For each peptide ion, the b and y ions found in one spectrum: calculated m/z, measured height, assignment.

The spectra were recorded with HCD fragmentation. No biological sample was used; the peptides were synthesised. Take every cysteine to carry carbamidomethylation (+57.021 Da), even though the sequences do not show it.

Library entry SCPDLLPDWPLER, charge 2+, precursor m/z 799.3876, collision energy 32
175.119 (80) y1
248.070 (160) b2
456.732 (20) y7 2+
514.298 (90) y4
573.234 (60) b5
675.856 (30) y11 2+
686.318 (30) b6
700.378 (509) y5
815.405 (30) y6
912.457 (999) y7
1025.542 (170) y8
1138.625 (80) y9
1253.652 (40) y10
1350.705 (260) y11

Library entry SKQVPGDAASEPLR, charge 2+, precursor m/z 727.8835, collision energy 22
216.134 (120) b2
344.193 (100) b3
385.256 (40) y3
443.261 (609) b4
506.757 (40) y10 2+
540.314 (20) b5
556.291 (20) y11 2+
601.330 (20) y5
620.320 (50) y12 2+
672.367 (10) y6
684.367 (30) y13 2+
712.362 (60) b7
743.405 (80) y7
854.437 (10) b9
858.432 (10) y8
915.453 (30) y9
1012.506 (999) y10
1070.511 (40) b11
1111.574 (130) y11
1239.633 (90) y12

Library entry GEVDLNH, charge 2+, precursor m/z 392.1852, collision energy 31
156.077 (999) y1
187.071 (579) b2
270.120 (500) y2
383.204 (240) y3
498.231 (609) y4
597.299 (290) y5

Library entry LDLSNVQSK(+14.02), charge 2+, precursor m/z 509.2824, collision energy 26
161.128 (40) y1
229.118 (559) b2
248.160 (120) y2
342.202 (100) b3
376.219 (160) y3
395.227 (240) y7 2+
429.234 (30) b4
452.740 (10) y8 2+
475.287 (130) y4
543.277 (20) b5
589.330 (380) y5
642.346 (20) b6
676.362 (999) y6
789.446 (909) y7
904.473 (539) y8

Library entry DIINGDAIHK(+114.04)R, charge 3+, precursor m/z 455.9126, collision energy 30
175.119 (120) y1
229.118 (340) b2
277.662 (80) y3 2+
334.204 (50) y4 2+
342.202 (20) b3
369.722 (130) y5 2+
417.257 (190) y2
427.236 (90) y6 2+
455.746 (490) y7 2+
456.245 (210) b4
475.241 (10) b9 2+
512.768 (999) y8 2+
513.267 (460) b5
554.316 (619) y3
569.310 (699) y9 2+
667.400 (190) y4
738.437 (180) y5
853.464 (60) y6
910.485 (210) y7
1024.528 (90) y8

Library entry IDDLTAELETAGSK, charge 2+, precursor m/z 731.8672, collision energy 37
147.113 (60) y1
229.118 (360) b2
234.145 (90) y2
291.166 (270) y3
344.145 (999) b3
362.203 (310) y4
457.229 (20) b4
463.251 (420) y5
558.277 (20) b5
592.294 (220) y6
705.378 (230) y7
758.357 (20) b7
834.420 (200) y8
905.457 (310) y9
1006.505 (310) y10
1119.589 (40) y11
1234.616 (50) y12
1349.643 (40) y13

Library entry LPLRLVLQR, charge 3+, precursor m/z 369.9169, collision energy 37
175.119 (749) y1
211.144 (160) b2
240.668 (70) b4 2+
303.178 (190) y2
346.745 (20) b6 2+
392.761 (210) y6 2+
416.262 (420) y3
449.303 (989) y7 2+
480.329 (210) b4
497.830 (999) y8 2+
515.330 (280) y4
628.414 (579) y5
692.482 (190) b6
784.515 (10) y6

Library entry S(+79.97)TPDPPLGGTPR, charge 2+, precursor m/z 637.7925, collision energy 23
269.053 (20) b2
272.172 (50) y2
373.219 (30) y3
397.730 (659) y8 2+
430.241 (50) y4
481.133 (60) b4
487.262 (110) y5
503.769 (999) y10 2+
554.293 (30) y11 2+
697.399 (70) y7
794.452 (559) y8
909.479 (120) y9
1006.532 (80) y10

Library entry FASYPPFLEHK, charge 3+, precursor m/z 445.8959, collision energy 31
147.113 (290) y1
207.111 (60) y3 2+
219.113 (200) b2
284.172 (190) y2
306.145 (120) b3
385.713 (150) y6 2+
413.214 (120) y3
434.240 (999) y7 2+
469.208 (80) b4
515.771 (30) y8 2+
526.298 (170) y4
566.261 (40) b5
673.367 (180) y5
770.420 (380) y6
867.472 (390) y7

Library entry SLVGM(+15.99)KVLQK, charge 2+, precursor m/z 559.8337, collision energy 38
147.113 (420) y1
201.123 (999) b2
275.171 (130) y2
300.192 (50) b3
357.213 (60) b4
388.255 (220) y3
410.241 (120) y7 2+
459.776 (110) y8 2+
487.324 (190) y4
504.249 (20) b5
615.419 (150) y5
731.412 (80) b7
762.454 (40) y6
819.476 (320) y7
844.496 (50) b8
918.544 (170) y8

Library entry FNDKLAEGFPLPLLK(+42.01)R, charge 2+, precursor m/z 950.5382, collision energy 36
175.119 (210) y1
262.119 (190) b2
345.224 (70) y2
377.146 (260) b3
458.309 (80) y3
505.241 (60) b4
618.325 (300) b5
668.445 (340) y5
689.362 (60) b6
781.529 (20) y6
878.582 (859) y7
1025.651 (220) y8
1082.672 (829) y9
1211.715 (529) y10
1282.752 (999) y11
1395.836 (500) y12